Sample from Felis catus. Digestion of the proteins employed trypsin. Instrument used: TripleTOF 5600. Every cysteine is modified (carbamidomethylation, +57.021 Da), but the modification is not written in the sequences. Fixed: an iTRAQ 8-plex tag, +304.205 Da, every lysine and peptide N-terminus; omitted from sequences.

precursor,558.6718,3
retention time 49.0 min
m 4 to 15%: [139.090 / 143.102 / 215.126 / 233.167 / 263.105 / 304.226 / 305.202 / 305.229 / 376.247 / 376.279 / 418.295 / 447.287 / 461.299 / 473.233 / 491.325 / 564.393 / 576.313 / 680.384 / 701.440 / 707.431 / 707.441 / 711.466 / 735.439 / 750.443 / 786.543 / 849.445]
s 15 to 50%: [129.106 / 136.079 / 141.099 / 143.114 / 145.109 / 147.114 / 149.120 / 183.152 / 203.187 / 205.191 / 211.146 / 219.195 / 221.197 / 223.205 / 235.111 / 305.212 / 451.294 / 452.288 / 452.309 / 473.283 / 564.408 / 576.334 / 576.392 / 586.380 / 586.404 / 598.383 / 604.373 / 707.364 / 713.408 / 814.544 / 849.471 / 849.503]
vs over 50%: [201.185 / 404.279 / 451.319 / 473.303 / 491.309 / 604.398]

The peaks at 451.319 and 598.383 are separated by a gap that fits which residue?
The difference is 147.064, which corresponds to phenylalanine (F), residue mass 147.068.

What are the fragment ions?
451.319 = y1 | 404.279 = b1 | 604.398 = b3 | 473.303 = b2-H2O | 491.309 = b2 | 598.383 = y2 | 586.380 = b3-H2O | 305.212 = cleaved tag | 713.408 = y3 | 814.544 = b5 | 576.392 = a3 | 376.279 = a1 | 701.440 = b4

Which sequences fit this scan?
{"VSLPLFDFK": "99%"}

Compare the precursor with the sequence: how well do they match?
The calculated value is m/z 558.6744, and the resulting error is -4.6 ppm.